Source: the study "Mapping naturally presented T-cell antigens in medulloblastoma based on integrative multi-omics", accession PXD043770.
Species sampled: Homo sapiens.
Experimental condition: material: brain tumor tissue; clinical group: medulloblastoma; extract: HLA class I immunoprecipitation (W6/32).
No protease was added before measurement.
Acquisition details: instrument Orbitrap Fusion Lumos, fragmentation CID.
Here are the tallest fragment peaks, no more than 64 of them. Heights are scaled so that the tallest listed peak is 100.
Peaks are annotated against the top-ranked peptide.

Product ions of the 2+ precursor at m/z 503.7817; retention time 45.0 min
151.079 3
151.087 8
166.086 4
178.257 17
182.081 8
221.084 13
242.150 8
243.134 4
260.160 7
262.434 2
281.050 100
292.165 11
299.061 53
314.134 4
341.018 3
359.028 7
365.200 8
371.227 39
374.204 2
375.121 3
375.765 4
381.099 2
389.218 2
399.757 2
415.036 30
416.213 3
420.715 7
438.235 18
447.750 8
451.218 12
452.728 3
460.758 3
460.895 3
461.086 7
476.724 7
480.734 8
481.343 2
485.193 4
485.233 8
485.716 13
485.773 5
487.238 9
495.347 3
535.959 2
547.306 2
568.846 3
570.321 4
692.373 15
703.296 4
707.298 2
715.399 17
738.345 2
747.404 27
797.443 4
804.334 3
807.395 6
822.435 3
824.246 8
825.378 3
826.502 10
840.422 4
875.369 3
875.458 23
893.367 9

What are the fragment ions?
y(2) +QI (260.160), y(5) +STV (547.306), y(7) +PA (715.399), b(2) +KY (292.165), b(3) +P (389.218), b(7) (747.404), b(7)^2 (374.204), b(8) +Q (875.458), b(8)^2 (438.235), y(2)-H2O (242.150), y(2)-NH3 (243.134), b(7)-H2O^2 (365.200)

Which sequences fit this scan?
KYPASTVQI (confident)
Probably co-isolated: TPDPSRSVF, 2+, precursor 503.25. Ions: y(1) (166.086), b(3) (314.134), y(6) (692.373), y(7) (807.395), b(8) (840.422)